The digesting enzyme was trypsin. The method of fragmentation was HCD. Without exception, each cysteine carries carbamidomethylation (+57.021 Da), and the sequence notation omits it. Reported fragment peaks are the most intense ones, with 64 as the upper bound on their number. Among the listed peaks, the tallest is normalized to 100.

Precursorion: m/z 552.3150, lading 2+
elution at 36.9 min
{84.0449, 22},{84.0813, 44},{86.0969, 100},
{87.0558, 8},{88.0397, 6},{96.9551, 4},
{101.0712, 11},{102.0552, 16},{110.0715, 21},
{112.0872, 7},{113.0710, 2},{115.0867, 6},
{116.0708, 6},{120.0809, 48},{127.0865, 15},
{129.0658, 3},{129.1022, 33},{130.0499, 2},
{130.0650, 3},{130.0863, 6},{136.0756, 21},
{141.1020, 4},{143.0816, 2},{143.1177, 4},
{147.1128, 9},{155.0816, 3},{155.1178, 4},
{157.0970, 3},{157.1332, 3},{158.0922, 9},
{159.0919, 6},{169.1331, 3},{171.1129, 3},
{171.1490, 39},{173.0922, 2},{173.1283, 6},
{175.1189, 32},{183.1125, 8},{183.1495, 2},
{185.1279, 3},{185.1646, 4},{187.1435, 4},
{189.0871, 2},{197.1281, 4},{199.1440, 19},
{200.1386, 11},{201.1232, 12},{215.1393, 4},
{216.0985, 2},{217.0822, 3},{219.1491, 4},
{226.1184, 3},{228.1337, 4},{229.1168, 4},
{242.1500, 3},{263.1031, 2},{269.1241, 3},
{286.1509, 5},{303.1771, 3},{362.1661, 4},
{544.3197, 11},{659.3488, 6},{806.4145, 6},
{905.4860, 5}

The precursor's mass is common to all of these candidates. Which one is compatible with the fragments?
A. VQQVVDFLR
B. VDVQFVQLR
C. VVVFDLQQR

VVVFDLQQR, choice C.

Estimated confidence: 99%
Assigned peaks:
175.1189,y1
303.1771,y2
544.3197,y4
659.3488,y5
806.4145,y6
905.4860,y7
199.1440,b2
158.0922,y1-NH3
286.1509,y2-NH3
171.1490,a2
201.1232,internal-DL-CO
229.1168,internal-DL
242.1500,internal-LQ
263.1031,internal-FD
84.0449,immonium Q-NH3
86.0969,immonium L/I
88.0397,immonium D
101.0712,immonium Q
112.0872,immonium R-NH3
120.0809,immonium F